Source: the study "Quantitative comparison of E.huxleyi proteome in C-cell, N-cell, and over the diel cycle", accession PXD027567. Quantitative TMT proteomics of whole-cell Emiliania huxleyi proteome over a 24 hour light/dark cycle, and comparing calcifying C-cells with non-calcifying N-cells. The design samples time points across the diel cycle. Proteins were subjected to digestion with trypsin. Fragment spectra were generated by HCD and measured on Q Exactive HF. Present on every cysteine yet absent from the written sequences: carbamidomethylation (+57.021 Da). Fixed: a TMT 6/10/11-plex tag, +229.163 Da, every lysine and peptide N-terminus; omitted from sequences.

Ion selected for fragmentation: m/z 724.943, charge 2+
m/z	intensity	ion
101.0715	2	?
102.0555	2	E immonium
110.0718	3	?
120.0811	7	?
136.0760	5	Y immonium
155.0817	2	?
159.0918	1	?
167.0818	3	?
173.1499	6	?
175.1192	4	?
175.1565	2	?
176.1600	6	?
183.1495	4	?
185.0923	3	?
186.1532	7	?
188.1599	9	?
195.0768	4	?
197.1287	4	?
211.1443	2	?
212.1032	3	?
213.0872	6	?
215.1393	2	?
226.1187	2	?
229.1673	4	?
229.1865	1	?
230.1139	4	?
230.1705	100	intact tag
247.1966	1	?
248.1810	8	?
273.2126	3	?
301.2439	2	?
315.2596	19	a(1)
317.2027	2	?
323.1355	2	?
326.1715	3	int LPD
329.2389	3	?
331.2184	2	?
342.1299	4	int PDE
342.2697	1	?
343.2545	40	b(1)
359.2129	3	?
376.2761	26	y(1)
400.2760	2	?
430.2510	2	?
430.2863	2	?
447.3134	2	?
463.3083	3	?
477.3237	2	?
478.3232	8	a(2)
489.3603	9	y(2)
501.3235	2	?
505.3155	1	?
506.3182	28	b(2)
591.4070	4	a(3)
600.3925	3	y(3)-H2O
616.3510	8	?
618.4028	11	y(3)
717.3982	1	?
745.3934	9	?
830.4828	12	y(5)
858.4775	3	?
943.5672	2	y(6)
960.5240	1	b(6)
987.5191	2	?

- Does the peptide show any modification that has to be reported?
  No.

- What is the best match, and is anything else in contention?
  LYLPDELK
ID confidence: 99%
Close rivals: n/a

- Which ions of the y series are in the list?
  y1, y2, y3, y5 and y6.

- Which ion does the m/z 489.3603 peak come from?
  Peak m/z 489.3603 -> y(2): the last 2 residues (LK), charge 1+.

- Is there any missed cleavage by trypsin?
  No.

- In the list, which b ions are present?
  b1, b2 and b6.